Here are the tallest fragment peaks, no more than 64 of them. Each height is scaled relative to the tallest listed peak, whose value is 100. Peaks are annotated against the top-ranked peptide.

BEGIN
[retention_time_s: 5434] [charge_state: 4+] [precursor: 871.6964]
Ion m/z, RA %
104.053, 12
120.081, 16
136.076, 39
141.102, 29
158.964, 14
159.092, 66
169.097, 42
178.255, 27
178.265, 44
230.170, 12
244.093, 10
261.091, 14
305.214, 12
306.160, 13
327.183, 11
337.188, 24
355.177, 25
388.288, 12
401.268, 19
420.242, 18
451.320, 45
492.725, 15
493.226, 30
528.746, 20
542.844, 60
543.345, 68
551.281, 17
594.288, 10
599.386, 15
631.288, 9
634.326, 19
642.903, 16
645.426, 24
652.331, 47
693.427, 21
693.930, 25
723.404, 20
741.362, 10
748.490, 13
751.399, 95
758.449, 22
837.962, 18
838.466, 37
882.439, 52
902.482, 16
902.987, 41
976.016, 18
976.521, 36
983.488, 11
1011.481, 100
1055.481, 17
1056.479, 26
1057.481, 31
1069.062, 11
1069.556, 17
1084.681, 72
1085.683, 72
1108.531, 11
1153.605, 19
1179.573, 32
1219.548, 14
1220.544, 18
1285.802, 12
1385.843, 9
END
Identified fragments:
451.32  y1 +K[TMTpro]
645.43  y3 +PP
401.27  y4(2+) +R
1084.68  y7 +PSV
542.84  y7(2+)
599.39  y8(2+) +I
642.90  y9(2+) +S
1385.84  y10 +T
693.43  y10(2+)
837.96  y12(2+) +C[Carbamidomethyl]E
902.48  y13(2+) +E
976.02  y14(2+) +F
1069.06  y15(2+) +W
420.24  b1 +[TMTpro]-D
551.28  b2 +M
652.33  b3 +T
751.40  b4 +V
882.44  b5 +M
1011.48  b6 +E
1108.53  b7 +P
1179.57  b8 +A
634.33  b3-H2O
723.40  a4
983.49  a6
141.10  PA-CO internal
169.10  PA internal
261.09  ME internal
337.19  PAPA internal
355.18  PAW internal
631.29  PAWFE internal
104.05  imm(M)
120.08  imm(F)
159.09  imm(W)
305.21  cleaved tag
543.35  y7(2+) M+1
693.93  y10(2+) M+1
976.52  y14(2+) M+1
1069.56  y15(2+) M+1
1085.68  y7 M+1
Best match: [TMTpro]-DMTVMEPAPAWFEC[Carbamidomethyl]ETSIPSVRPPK[TMTpro] - 99%
Intensity explained: 70%; Protein match: Obscurin (Obscn, A2AAJ9); Residues: 2819-2843; Taxon: Mus musculus; Precursor neutral mass: 3482.756 Da

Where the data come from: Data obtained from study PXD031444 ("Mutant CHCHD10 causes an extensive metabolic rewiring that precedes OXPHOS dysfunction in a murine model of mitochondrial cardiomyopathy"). Sample organism: Mus musculus. Recorded for this sample: material: heart. Cleavage enzyme: trypsin. Fragmentation: HCD; instrument: Orbitrap Fusion Lumos.